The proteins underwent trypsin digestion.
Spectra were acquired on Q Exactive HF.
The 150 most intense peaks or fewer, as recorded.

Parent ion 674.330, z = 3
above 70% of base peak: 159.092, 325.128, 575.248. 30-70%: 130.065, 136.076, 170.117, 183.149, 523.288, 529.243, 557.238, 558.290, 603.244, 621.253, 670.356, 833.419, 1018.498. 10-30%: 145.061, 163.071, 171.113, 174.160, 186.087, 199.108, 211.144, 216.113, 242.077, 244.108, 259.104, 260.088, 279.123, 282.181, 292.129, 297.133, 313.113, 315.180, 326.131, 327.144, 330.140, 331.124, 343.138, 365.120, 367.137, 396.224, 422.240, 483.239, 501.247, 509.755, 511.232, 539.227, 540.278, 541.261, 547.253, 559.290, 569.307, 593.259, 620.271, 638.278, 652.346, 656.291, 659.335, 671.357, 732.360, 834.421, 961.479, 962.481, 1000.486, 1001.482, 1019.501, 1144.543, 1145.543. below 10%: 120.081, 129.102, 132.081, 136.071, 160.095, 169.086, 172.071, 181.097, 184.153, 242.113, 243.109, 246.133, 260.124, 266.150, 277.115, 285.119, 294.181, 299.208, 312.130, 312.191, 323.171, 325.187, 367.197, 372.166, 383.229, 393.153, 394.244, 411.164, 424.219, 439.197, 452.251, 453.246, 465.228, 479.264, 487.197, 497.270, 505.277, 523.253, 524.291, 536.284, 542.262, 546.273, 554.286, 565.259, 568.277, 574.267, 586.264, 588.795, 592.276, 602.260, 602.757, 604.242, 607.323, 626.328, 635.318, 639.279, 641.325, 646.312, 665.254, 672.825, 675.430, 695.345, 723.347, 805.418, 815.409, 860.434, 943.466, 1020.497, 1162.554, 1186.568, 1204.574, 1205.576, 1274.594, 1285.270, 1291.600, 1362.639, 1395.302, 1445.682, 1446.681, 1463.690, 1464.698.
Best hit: TPPAGVFYQGWSATPIANGS
Probability: 99%
Elemental formula: C93H133N23O28
Monoisotopic mass: 2019.9690 Da
Matched intensity: 45%
Backbone bonds with an ion: 14 of 19
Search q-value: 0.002
Order taken from the database: T1-P2, P3-A4, P15-A17, G19-S20
Peak identities: 120.081 [Imm-F], 136.076 [Imm-Y], 145.061 [y2-H2O], 159.092 [Imm-W], 160.095 [Imm-W isotope], 163.071 [y2], 171.113 [a2], 181.097 [b2-H2O], 199.108 [b2], 242.113 [internal-SAT-H2O], 243.109 [internal-ANG], 259.104 [y3-H2O], 260.088 [y3-NH3], 260.124 [internal-SAT], 266.150 [internal-PPA], 277.115 [y3], 282.181 [internal-PIA], 294.181 [internal-TPI-H2O], 312.191 [internal-TPI], 323.171 [internal-PPAG], 325.187 [internal-PAGV], 330.140 [y4-H2O], 331.124 [y4-NH3], 367.197 [b4], 372.166 [internal-QGW], 383.229 [internal-ATPI], 396.224 [a5], 422.240 [internal-PPAGV], 424.219 [b5], 439.197 [internal-FYQ], 453.246 [internal-PIANG], 505.277 [b6-H2O], 523.288 [b6], 524.291 [b6 isotope], 540.278 [y6-H2O], 541.261 [y6-NH3], 542.262 [y6-NH3 isotope], 558.290 [y6], 559.290 [y6 isotope], 569.307 [internal-PPAGVF], 635.318 [internal-PAGVFY], 641.325 [y7-H2O], 652.346 [b7-H2O], 659.335 [y7], 670.356 [b7], 671.357 [b7 isotope], 815.409 [b8-H2O], 833.419 [b8], 834.421 [b8 isotope], 943.466 [b9-H2O], 961.479 [b9], 962.481 [b9 isotope], 1000.486 [b10-H2O], 1001.482 [b10-H2O isotope], 1018.498 [b10], 1019.501 [b10 isotope], 1020.497 [b10 2nd isotope], 1186.568 [b11-H2O], 1204.574 [b11], 1205.576 [b11 isotope], 1274.594 [b12-NH3], 1291.600 [b12], 1362.639 [b13], 1445.682 [b14-H2O], 1446.681 [b14-NH3], 1463.690 [b14], 1464.698 [b14 isotope]